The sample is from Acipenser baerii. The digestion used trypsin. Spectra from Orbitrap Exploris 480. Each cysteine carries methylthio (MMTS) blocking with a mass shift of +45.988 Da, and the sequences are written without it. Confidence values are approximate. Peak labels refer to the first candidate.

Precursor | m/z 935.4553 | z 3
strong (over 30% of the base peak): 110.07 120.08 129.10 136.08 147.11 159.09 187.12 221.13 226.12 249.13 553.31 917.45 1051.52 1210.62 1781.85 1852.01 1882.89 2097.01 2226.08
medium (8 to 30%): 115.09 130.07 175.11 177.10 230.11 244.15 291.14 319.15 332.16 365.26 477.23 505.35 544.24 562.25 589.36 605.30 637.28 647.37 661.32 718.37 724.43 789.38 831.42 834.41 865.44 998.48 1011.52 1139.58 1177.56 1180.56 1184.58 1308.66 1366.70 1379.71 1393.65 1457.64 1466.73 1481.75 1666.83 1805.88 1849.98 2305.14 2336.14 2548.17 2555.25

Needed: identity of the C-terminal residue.
Residue: lysine (K).

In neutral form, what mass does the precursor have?
2803.344 Da, obtained as 3 × (m/z − 1.00728).

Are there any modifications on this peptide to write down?
Yes; deamidation on N10.

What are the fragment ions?
mz,ion
147.11,y1 +K
477.23,y5
605.30,y6 +Q
718.37,y7 +L
865.44,y8 +F
1051.52,y9 +W
1180.56,y10 +E
1308.66,y11 +K
1379.71,y12 +A
1466.73,y13 +S
1666.83,y15 +AE
1781.85,y16 +N(+0.98)
1882.89,y17 +T
998.48,y18++ +I
2097.01,y19 +T
2226.08,y20 +E
1177.56,y21++ +Q
249.13,b2 +TF
230.11,y5-H2O++
789.38,y14-H2O++
2336.14,y21-H2O
332.16,b3-H2O
562.25,b5-NH3
221.13,a2
120.08,imm. F
159.09,imm. W

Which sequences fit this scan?
TFTTQETITN(+0.98)AESAKEWFLQSAGDK
How sure: 0.90

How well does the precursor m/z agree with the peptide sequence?
The expected m/z is 935.4469, making the error +9.0 ppm.